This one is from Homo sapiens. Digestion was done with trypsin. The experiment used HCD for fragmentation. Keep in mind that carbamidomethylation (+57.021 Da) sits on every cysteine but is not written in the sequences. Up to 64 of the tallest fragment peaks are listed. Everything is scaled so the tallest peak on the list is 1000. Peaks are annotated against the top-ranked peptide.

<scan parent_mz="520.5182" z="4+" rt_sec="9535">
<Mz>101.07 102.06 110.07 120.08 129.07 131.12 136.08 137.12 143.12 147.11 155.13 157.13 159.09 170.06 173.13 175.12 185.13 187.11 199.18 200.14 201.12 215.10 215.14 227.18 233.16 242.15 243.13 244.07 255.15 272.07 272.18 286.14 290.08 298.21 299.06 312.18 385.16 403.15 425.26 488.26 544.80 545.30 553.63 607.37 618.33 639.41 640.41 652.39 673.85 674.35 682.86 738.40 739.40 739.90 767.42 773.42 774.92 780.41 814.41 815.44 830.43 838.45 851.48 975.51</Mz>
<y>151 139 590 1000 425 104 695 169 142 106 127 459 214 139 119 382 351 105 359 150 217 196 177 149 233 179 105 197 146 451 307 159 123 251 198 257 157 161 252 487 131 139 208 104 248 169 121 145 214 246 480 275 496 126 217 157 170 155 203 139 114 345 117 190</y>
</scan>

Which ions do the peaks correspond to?
F immonium = 120.08; H immonium = 110.07; y12²⁺ = 739.40; y8²⁺ = 488.26; y11²⁺ = 682.86; int(AL-CO) = 157.13; b2-H2O = 272.07; y1 = 175.12; int(AL) = 185.13; y7 = 838.45; y2 = 312.18; y3 = 425.26; y10²⁺ = 618.33; y11-NH3²⁺ = 674.35; y6 = 767.42; y11-H2O²⁺ = 673.85; y8 = 975.51; int(LQ) = 242.15; int(LE-CO) = 215.14; y13²⁺ = 774.92; b3-H2O = 385.16; Q immonium = 101.07; y5 = 652.39; y9²⁺ 13C = 545.30; a1 = 102.06; y9²⁺ = 544.80; b2 = 290.08; y14-NH3²⁺ = 830.43; int(LE) = 243.13

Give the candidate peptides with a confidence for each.
#1 ECLQALEFLHAN(+0.98)QVIHR	very likely, 95%

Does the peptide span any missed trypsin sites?
None.

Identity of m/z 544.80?
The ion y9²⁺ gives the peak at m/z 544.80; it corresponds to the last 9 residues (LHANQVIHR), charge 2+.

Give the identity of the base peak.
Peak at m/z 120.08, assigned F immonium: the immonium ion of phenylalanine.

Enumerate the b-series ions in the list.
b2.